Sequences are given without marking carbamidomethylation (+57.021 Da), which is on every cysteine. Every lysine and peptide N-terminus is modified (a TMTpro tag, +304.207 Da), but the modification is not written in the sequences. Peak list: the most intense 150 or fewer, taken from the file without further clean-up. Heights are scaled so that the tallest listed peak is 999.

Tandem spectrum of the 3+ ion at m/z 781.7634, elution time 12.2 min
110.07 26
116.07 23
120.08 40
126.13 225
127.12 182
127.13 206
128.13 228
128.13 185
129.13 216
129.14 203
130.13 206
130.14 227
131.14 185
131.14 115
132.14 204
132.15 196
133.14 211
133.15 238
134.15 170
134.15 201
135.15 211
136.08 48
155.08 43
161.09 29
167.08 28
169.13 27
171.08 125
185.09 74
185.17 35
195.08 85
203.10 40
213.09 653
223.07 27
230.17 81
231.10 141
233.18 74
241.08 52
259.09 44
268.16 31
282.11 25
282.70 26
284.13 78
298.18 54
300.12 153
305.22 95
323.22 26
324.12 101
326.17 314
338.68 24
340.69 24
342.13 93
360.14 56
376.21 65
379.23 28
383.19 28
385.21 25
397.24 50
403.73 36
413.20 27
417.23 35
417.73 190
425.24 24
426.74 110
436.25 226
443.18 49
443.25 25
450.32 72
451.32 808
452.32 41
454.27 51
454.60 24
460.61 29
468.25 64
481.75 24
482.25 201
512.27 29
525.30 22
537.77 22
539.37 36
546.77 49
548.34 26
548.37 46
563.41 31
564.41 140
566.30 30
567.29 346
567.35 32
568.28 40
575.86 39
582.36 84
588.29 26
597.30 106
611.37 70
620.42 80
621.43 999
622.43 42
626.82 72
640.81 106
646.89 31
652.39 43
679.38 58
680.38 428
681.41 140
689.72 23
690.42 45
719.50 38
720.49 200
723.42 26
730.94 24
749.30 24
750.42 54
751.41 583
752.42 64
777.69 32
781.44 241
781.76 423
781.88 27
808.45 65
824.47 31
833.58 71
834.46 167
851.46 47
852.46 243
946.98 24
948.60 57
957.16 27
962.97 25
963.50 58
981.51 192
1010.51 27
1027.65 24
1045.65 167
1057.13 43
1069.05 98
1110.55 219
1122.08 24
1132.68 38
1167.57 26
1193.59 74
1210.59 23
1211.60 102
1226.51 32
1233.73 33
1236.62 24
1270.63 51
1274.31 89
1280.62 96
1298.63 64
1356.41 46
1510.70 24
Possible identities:
* MMLATEETSPDLVGIK	0.99
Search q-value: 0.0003
Protein: Dystonin (DST, Q03001)
Protein's organism: Homo sapiens
Residues whose order the peaks leave open: none
Ions assigned: 126.13 = reporter ion; 127.12 = reporter ion; 127.13 = reporter ion; 128.13 = reporter ion; 128.13 = reporter ion; 129.13 = reporter ion; 129.14 = reporter ion; 130.13 = reporter ion; 130.14 = reporter ion; 131.14 = reporter ion; 131.14 = reporter ion; 132.14 = reporter ion; 132.15 = reporter ion; 133.14 = reporter ion; 133.15 = reporter ion; 134.15 = reporter ion; 134.15 = reporter ion; 135.15 = reporter ion; 167.08 = int SP-H2O; 185.09 = int SP; 203.10 = int TE-CO; 213.09 = int PD; 231.10 = int TE; 241.08 = int EE-H2O; 259.09 = int EE; 282.11 = int SPD-H2O; 282.70 = y2++; 300.12 = int SPD; 305.22 = intact tag; 326.17 = int PDL; 342.13 = int TEE-H2O; 360.14 = int TEE; 385.21 = int DLVG; 413.20 = int SPDL; 425.24 = int PDLV; 436.25 = b1+; 451.32 = y1+; 452.32 = y1+ M+1; 564.41 = y2+; 567.29 = b2+; 621.43 = y3+; 622.43 = y3+ M+1; 652.39 = a3+; 680.38 = b3+; 720.49 = y4+; 723.42 = a4+; 751.41 = b4+; 752.42 = b4+ M+1; 781.76 = p+++; 824.47 = a5+; 833.58 = y5+; 834.46 = b5-H2O+; 852.46 = b5+; 948.60 = y6+; 963.50 = b6-H2O+; 981.51 = b6+; 1027.65 = y7-H2O+; 1045.65 = y7+; 1110.55 = b7+; 1132.68 = y8+; 1193.59 = b8-H2O+; 1211.60 = b8+; 1233.73 = y9+; 1270.63 = a9+; 1280.62 = b9-H2O+; 1298.63 = b9+; 1510.70 = b11+

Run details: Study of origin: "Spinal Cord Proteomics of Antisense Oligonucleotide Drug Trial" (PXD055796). Source species: Homo sapiens. Sample details: run type: fraction series; material: spinal cord tissue; extract: high-pH reversed-phase peptide fraction; fraction: 87. Digestion was done with trypsin. Instrument = Orbitrap Astral; fragmentation = HCD.